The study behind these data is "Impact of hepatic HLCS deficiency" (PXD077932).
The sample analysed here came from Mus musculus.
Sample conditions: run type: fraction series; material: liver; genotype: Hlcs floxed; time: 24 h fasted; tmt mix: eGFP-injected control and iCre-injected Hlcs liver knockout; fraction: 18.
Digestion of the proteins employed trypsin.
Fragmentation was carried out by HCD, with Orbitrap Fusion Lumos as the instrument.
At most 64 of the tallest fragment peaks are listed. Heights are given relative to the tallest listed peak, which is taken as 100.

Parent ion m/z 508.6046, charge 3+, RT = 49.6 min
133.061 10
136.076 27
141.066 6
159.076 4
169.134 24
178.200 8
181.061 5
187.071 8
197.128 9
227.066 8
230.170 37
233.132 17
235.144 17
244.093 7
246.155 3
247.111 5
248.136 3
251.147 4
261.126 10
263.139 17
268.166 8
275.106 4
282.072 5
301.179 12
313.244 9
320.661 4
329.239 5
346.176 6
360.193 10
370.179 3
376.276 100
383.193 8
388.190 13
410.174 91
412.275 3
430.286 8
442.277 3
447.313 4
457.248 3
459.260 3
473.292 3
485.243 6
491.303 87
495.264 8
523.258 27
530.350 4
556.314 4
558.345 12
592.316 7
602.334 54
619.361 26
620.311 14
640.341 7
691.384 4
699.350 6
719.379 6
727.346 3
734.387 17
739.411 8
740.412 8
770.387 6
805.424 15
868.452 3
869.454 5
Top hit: YVM(+15.99)LPVADQDK(+229.16)
Confidence: confident
Modified residues: oxidation on M3 and a TMT 6/10/11-plex tag on K11
Precursor mass error: +1.0 ppm
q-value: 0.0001
Protein match: Haptoglobin (Hp, Q61646)
Protein's organism: Mus musculus
Measured neutral mass: 1522.792 Da
Annotated peaks: {"y1 +K(+229.16)": 376.276, "y2 +D": 491.303, "y2++": 246.155, "y3 +Q": 619.361, "y4 +D": 734.387, "y5 +A": 805.424, "b2 +YV": 263.139, "b3 +M(+15.99)": 410.174, "b4 +L": 523.258, "b5 +P": 620.311, "b6 +V": 719.379, "y2-H2O": 473.292, "y3-NH3": 602.334, "y3-H2O++": 301.179, "b3-CH4SO": 346.176, "b4-CH4SO": 459.260, "b5-CH4SO": 556.314, "a2": 235.144, "a4": 495.264, "a5": 592.316, "a6": 691.384, "int(AD-CO)": 159.076, "int(PV-CO)": 169.134, "int(AD)": 187.071, "int(PV)": 197.128, "int(M(+15.99)L-CO)": 233.132, "int(DQ)": 244.093, "int(VM(+15.99))": 247.111, "int(M(+15.99)L)": 261.126, "int(PVA)": 268.166, "int(VM(+15.99)L)": 360.193, "int(PVAD)": 383.193, "int(VM(+15.99)LP)": 457.248, "immonium Y": 136.076, "whole tag": 230.170}